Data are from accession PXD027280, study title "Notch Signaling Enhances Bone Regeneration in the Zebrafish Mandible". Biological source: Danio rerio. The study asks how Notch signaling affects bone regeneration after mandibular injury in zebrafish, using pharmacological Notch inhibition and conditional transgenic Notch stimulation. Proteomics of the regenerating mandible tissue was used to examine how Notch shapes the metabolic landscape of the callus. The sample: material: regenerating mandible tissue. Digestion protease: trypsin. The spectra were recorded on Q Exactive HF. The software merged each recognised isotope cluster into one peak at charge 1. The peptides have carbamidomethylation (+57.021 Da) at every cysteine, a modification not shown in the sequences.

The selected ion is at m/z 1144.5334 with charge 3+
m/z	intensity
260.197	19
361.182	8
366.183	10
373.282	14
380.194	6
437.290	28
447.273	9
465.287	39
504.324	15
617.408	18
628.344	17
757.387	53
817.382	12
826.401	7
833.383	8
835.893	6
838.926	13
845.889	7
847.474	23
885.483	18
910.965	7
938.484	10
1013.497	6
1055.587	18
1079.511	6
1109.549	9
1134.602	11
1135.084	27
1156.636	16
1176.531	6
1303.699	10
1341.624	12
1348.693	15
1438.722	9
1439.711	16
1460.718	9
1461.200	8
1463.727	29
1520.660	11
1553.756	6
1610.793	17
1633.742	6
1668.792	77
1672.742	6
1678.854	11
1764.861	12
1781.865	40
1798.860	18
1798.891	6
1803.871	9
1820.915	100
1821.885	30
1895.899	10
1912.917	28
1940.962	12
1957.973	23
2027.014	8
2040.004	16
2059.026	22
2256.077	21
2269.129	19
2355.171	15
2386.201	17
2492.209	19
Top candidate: EGSTHNWQHVTDQIGMFCFTGLKPEQVER
Match confidence: 99%
Modified residues: only the fixed ones | Formula: C149H223N43O47S2 | Monoisotopic mass: 3430.5823 Da | Mass error: -1.1 ppm | Explained intensity: 31% | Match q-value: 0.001 | Measured neutral mass: 3430.578 Da | Order not shown by the fragments: E1-H5, N6-Q8, T11-D12, G21-L22, P24-R29
Peaks accounted for:
757.39,y6
885.48,y7
1055.59,y9
1156.64,y10
1303.70,y11
1463.73,y12
1610.79,y13
1798.86,y15
2040.00,y17
2256.08,y19
2355.17,y20
2492.21,y21
1460.72,y24^2
1176.53,b10
1520.66,b13
1633.74,b14
817.38,b14^2
845.89,b15^2
1781.87,y15-NH3
1672.74,b15-H2O